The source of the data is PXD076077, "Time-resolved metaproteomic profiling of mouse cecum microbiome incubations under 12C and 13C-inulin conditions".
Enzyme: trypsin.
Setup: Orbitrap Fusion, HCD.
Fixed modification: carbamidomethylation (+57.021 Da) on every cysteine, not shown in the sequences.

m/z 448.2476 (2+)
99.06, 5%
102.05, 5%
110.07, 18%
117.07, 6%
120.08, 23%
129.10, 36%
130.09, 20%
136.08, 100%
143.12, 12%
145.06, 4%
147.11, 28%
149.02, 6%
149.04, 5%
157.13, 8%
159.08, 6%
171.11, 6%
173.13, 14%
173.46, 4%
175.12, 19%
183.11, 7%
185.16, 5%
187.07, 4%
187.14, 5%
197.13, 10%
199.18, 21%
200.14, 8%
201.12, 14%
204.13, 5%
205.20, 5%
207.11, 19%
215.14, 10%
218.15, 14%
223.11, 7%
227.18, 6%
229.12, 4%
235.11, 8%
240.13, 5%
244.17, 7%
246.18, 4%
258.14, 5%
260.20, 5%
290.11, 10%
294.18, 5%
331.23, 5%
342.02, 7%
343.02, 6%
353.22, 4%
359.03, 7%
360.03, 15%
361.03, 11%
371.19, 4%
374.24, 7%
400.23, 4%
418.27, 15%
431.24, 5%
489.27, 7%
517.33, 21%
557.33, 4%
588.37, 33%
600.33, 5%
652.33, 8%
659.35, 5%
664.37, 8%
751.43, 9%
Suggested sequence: GSYAVSLAK, probability 99%
Calculated monoisotopic mass: 894.4811 Da
Matched intensity: 47%
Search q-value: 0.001
Neutral mass: 894.481 Da
Order taken from the database: G1-S2
Explained peaks:
117.07: a2
129.10: y1-H2O
130.09: y1-NH3
136.08: Imm-Y
145.06: b2
147.11: y1
200.14: y2-H2O
201.12: y2-NH3
218.15: y2
240.13: internal AVS-H2O
258.14: internal AVS
290.11: b3-H2O
331.23: y3
418.27: y4
517.33: y5
588.37: y6
751.43: y7